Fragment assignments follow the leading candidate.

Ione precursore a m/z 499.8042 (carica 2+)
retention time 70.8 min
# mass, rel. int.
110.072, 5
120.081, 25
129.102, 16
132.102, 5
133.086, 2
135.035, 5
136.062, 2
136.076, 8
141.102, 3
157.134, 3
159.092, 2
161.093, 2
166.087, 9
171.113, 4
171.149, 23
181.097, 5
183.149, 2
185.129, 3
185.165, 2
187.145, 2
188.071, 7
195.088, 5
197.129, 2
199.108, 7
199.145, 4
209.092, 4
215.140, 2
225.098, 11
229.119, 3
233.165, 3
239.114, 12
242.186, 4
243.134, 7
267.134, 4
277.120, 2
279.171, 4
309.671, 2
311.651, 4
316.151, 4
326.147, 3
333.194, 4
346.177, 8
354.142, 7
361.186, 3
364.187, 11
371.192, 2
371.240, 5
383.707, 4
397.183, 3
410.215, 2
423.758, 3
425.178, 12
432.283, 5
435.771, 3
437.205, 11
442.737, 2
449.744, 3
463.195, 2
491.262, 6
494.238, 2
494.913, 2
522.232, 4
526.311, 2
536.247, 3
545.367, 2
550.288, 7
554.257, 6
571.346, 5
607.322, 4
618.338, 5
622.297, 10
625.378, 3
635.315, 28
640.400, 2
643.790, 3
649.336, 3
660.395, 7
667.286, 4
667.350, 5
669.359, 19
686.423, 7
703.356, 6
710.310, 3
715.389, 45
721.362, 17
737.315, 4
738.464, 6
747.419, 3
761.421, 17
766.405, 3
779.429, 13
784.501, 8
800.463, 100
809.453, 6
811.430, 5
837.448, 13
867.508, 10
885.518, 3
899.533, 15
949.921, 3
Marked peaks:
132.102 → y1+ +L
686.423 → y6+
800.463 → y7+ +N
899.533 → y8+ +V
199.145 → b2+ +VV
526.311 → b5+ +NGR
625.378 → b6+ +V
738.464 → b7+ +L
867.508 → b8+ +E
243.134 → y2-H2O+
171.149 → a2+
Call: VVNGRVLEL (very strong)
Molecular formula: C44H79N13O13
Monoisotopic mass: 997.5920 Da
Matched intensity: 25%
Protein: RalBP1-associated Eps domain-containing protein 1 (REPS1, Q96D71)
Protein positions: 30-38
Order taken from the database: G4-R5
Likely also present: SHEAPIPTF (2+, m/z 499.75): y1+ 166.087, b2+ 225.098, y2+ 267.134, b3+ 354.142, y3+ 364.187, b4+ 425.178, b5+ 522.232, b6+ 635.315

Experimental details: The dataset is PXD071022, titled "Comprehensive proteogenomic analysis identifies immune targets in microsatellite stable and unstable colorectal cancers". Organism: Homo sapiens. The sample: material: primary tumor tissue (colon); clinical group: colorectal adenocarcinoma; extract: HLA class I peptides (W6/32 immunoprecipitation). The peptides were measured without protease digestion. Spectra were acquired on Orbitrap Ascend.